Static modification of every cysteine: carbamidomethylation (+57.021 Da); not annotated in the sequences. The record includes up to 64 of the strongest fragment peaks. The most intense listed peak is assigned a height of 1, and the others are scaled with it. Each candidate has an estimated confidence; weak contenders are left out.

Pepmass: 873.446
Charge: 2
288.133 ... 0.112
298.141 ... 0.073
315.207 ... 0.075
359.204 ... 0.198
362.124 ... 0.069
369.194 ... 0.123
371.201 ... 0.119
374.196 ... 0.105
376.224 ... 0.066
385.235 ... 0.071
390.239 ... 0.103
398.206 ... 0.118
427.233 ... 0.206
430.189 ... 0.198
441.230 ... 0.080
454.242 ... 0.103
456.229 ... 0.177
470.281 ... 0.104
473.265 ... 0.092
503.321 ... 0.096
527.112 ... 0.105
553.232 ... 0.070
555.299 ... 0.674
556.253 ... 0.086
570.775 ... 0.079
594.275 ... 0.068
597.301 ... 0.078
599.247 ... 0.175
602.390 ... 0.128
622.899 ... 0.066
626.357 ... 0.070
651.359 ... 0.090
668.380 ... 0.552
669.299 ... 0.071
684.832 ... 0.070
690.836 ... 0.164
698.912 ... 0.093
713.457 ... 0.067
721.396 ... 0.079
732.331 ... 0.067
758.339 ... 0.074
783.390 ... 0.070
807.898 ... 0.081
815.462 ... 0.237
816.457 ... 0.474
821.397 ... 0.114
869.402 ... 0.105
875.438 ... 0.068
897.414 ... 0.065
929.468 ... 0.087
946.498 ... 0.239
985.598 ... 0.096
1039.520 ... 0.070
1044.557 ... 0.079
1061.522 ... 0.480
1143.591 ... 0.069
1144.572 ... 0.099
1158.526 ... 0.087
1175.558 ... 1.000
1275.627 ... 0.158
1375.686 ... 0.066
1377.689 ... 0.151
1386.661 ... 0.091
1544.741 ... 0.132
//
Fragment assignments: 1175.56 y10 | 555.30 y5 | 668.38 y6 | 1061.52 y9 | 946.50 y8 | 815.46 y7 | 430.19 TVND internal | 456.23 y4 | 1544.74 y13-NH3 | 371.20 b3 | 288.13 WT internal | 454.24 b4-H2O | 651.36 y6-NH3 | 929.47 y8-NH3 | 1158.53 y10-NH3 | 807.90 y14-H2O 2+ | 1375.69 y12
Candidates, best first: {"IAWTVNDMFIVGSHR": "almost certain, 99%"}
Share of listed intensity explained: 48%
Protein: Hemicentin-1 (HMCN1, Q96RW7)
Residues: 643-657
Order not fixed by the main ion series: I1-W3, T4-V5, G12-R15

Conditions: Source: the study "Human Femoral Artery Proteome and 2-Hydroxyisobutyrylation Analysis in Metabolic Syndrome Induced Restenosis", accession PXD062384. Sample: Homo sapiens. Protease used: trypsin. Instrument = timsTOF Pro. Fragment peaks have been charge-reduced to 1+ wherever their charge could be determined.